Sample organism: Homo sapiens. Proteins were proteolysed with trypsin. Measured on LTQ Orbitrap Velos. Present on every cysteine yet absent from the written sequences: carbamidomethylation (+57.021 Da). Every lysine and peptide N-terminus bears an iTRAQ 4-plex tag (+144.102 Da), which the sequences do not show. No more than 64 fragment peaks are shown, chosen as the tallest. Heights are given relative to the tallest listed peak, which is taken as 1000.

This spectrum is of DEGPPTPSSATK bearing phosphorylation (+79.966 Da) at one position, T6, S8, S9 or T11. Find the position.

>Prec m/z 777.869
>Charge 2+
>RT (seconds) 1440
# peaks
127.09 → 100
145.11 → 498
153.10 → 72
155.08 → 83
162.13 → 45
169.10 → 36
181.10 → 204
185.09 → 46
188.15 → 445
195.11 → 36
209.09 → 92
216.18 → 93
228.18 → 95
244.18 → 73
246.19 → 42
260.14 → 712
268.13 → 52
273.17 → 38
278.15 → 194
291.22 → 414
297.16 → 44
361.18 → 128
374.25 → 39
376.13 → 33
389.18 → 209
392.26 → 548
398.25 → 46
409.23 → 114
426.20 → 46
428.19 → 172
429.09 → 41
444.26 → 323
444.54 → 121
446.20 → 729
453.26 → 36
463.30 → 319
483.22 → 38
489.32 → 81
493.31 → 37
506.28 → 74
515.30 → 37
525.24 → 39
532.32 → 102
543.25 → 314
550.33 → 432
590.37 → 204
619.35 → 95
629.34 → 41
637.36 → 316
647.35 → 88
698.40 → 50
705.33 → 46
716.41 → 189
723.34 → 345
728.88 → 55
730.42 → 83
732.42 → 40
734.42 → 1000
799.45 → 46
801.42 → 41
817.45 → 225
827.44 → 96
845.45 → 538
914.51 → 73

The ions y5 at 637.36 and y6 at 734.42 fit T6 and not S8. Localization to T6 is in line with y4 at 550.33, y5 at 637.36 and y6 at 734.42; localization to S9 is not. Judged by y2 at 392.26, y4 at 550.33 and y6 at 734.42, the fit is to T6 and not to T11. The site is T6, that is, DEGPPT[+79.9663]PSSATK.

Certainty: high
Peak annotations: 734.42 is y6 | 446.20 is b3 | 260.14 is b1 | 392.26 is y2 | 145.11 is intact tag | 550.33 is y4 | 291.22 is y1 | 723.34 is b6-H3PO4 | 463.30 is y3 | 637.36 is y5 | 543.25 is b4 | 817.45 is y7-H3PO4 | 389.18 is b2 | 716.41 is y6-H2O | 428.19 is b3-H2O | 361.18 is a2 | 409.23 is y7-H3PO4^2+ | 532.32 is y4-H2O | 127.09 is GP-CO internal | 619.35 is y5-H2O | 155.08 is GP internal | 506.28 is y9-H3PO4^2+ | 914.51 is y8-H3PO4 | 728.88 is precursor-H3PO4^2+ | 185.09 is PS internal | 525.24 is b4-H2O | 374.25 is y2-H2O | 195.11 is PP internal | 376.13 is PPT[+79.9663] internal